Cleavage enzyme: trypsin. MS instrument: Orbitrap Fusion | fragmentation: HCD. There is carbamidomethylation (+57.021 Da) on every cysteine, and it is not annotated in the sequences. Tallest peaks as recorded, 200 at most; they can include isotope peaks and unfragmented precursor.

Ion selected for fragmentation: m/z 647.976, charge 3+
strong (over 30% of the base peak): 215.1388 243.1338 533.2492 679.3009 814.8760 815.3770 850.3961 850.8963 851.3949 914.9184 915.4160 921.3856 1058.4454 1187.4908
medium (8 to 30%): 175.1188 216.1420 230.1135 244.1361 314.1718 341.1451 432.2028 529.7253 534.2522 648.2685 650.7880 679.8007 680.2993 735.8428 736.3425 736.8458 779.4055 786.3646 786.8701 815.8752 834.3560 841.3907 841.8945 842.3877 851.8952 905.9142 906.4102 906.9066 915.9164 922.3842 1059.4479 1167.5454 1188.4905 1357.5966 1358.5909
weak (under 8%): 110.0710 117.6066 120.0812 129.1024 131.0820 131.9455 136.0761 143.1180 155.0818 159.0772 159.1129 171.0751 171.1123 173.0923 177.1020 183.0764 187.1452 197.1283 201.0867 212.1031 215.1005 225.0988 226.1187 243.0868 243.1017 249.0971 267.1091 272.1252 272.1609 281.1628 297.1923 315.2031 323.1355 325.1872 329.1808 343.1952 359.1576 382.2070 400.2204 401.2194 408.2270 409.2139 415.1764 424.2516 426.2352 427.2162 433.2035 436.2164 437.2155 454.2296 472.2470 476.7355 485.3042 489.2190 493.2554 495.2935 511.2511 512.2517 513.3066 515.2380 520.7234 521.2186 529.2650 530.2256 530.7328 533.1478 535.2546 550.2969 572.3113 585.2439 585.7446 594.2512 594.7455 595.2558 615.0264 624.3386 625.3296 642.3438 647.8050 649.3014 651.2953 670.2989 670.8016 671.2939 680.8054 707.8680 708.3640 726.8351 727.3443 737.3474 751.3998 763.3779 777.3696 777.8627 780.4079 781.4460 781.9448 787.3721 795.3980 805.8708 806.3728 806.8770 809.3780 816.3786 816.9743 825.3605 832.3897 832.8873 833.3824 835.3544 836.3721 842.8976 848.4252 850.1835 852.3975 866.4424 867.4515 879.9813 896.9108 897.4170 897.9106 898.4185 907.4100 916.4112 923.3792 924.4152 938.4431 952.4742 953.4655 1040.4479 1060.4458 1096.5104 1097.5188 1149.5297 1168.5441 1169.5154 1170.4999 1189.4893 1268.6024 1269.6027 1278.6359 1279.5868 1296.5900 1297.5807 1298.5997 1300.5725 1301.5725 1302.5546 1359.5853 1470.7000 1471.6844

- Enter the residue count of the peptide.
  The peptide has 17 residues.

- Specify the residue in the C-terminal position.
  That is arginine (R).

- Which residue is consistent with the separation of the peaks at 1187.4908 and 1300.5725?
  A residue mass of 113.0841, that of leucine or isoleucine (L/I), matches the observed gap of 113.0817.

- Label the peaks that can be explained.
  110.0710 -> immonium H | 131.0820 -> int GT-CO | 143.1180 -> int LG-CO | 159.0772 -> int GT | 171.1123 -> int LG | 173.0923 -> int EA-CO | 175.1188 -> y1 | 183.0764 -> int EA-H2O | 201.0867 -> int EA | 212.1031 -> int AGT-H2O | 215.1388 -> a2 | 216.1420 -> a2 iso1 | 225.0988 -> int HS | 230.1135 -> int AGT | 243.1338 -> b2 | 244.1361 -> b2 iso1 | 249.0971 -> int EH-H2O | 267.1091 -> int EH | 272.1609 -> int GTL | 314.1718 -> b3 | 329.1808 -> int GTLG | 343.1952 -> int AGTL | 359.1576 -> int EAGT | 415.1764 -> y3-NH3 | 432.2028 -> y3 | 433.2035 -> y3 iso1 | 437.2155 -> int GIEH | 454.2296 -> b5-H2O | 515.2380 -> y4-H2O | 520.7234 -> y8-H2O++ | 521.2186 -> y8-NH3++ | 529.7253 -> y8++ | 530.2256 -> y8++ iso1 | 533.2492 -> y4 | 534.2522 -> y4 iso1 | 535.2546 -> y4 iso2 | 585.2439 -> y9-H2O++ | 585.7446 -> y9-H2O++ iso1 | 594.2512 -> y9++ | 624.3386 -> b7-H2O | 642.3438 -> b7 | 650.7880 -> y10++ | 651.2953 -> y10++ iso1 | 670.2989 -> y11-H2O++ | 670.8016 -> y11-H2O++ iso1 | 679.3009 -> y11++ | 679.8007 -> y11++ iso1 | 680.2993 -> y11++ iso2 | 680.8054 -> y11++ iso3 | 726.8351 -> y12-H2O++ | 735.8428 -> y12++ | 736.3425 -> y12++ iso1 | 736.8458 -> y12++ iso2 | 737.3474 -> y12++ iso3 | 777.3696 -> y13-H2O++ | 786.3646 -> y13++ | 786.8701 -> y13++ iso1 | 787.3721 -> y13++ iso2 | 805.8708 -> y14-H2O++ | 806.3728 -> y14-H2O++ iso1 | 806.8770 -> y14-H2O++ iso2 | 814.8760 -> y14++ | 815.3770 -> y14++ iso1 | 815.8752 -> y14++ iso2 | 816.3786 -> y14++ iso3 | 834.3560 -> y6 | 835.3544 -> y6 iso1 | 841.3907 -> y15-H2O++ | 841.8945 -> y15-H2O++ iso1 | 850.3961 -> y15++ | 850.8963 -> y15++ iso1 | 851.3949 -> y15++ iso2 | 851.8952 -> y15++ iso3 | 905.9142 -> y16-H2O++ | 906.4102 -> y16-H2O++ iso1 | 906.9066 -> y16-H2O++ iso2 | 907.4100 -> y16-H2O++ iso3 | 914.9184 -> y16++ | 915.4160 -> y16++ iso1 | 915.9164 -> y16++ iso2 | 916.4112 -> y16++ iso3 | 921.3856 -> y7 | 922.3842 -> y7 iso1 | 1058.4454 -> y8 | 1059.4479 -> y8 iso1 | 1060.4458 -> y8 iso2 | 1187.4908 -> y9 | 1188.4905 -> y9 iso1 | 1189.4893 -> y9 iso2 | 1300.5725 -> y10 | 1301.5725 -> y10 iso1 | 1357.5966 -> y11 | 1358.5909 -> y11 iso1 | 1359.5853 -> y11 iso2

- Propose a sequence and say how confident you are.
  IEAGTLGIEHSWDTPCR [secure, 99%]

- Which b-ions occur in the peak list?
  b2, b3 and b7.

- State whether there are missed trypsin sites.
  Missed sites: 0.

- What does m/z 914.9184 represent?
  m/z 914.9184 = y16++; the last 16 residues (EAGTLGIEHSWDTPCR), charge 2+.

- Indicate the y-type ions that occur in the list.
  y1, y3, y4, y6, y7, y8, y9, y10, y11, y12, y13, y14, y15 and y16.